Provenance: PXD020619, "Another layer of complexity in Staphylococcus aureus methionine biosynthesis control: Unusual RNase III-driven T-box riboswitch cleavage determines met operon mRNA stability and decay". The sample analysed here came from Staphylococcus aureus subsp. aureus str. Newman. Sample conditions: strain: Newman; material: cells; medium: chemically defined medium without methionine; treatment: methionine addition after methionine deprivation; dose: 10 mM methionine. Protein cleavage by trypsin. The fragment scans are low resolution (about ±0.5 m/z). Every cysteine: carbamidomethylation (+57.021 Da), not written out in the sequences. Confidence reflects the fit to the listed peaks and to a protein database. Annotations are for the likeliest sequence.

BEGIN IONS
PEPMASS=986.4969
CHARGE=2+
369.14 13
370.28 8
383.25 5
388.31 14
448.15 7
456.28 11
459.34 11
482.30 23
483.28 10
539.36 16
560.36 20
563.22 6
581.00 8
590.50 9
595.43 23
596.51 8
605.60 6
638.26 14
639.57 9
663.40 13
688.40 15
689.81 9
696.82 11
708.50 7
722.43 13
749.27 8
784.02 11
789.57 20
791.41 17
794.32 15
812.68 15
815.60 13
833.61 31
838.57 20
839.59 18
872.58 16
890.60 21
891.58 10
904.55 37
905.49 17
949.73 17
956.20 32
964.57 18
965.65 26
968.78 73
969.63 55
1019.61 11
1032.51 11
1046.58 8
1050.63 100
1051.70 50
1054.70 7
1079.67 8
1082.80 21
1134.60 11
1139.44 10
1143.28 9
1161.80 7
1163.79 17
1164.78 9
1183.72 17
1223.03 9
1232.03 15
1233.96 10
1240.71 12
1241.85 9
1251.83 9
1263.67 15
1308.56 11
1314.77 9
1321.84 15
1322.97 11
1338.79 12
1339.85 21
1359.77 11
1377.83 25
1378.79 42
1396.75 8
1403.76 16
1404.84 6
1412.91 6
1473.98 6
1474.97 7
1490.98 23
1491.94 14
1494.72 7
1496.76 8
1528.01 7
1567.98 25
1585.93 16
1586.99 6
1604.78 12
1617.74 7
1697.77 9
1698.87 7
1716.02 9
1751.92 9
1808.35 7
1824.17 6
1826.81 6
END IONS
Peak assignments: b3+ = 369.14, y3+ = 388.31, y4+ = 459.34, b4+ = 482.30, b4+ isotope = 483.28, y5+ = 560.36, b5+ = 595.43, b5+ isotope = 596.51, y6+ = 688.40, y7+ = 789.57, b7+ = 838.57, y8-H2O+ = 872.58, y8+ = 890.60, y8+ isotope = 891.58, y9+ = 1019.61, a9+ = 1054.70, b9+ = 1082.80, y10+ = 1134.60, b10+ = 1183.72, y11+ = 1263.67, y12-H2O+ = 1359.77, y12+ = 1377.83, b12+ = 1412.91, y13-NH3+ = 1473.98, y13-NH3+ isotope = 1474.97, y13+ = 1490.98, y13+ isotope = 1491.94, b13-NH3+ = 1496.76, y14-H2O+ = 1585.93, b15+ = 1697.77, b15+ isotope = 1698.87, y15-NH3+ = 1716.02
Call: [Delta:H(2)C(2)]-NVEILNEDETTQTALQK
Confidence in the match: 90%
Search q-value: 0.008 | Protein match: Large ribosomal subunit protein bL17 (rplQ, A6QJ65) | Protein positions: 68-84 | Precursor neutral mass: 1970.979 Da | Order not fixed by the main ion series: N1-E3, Q16-K17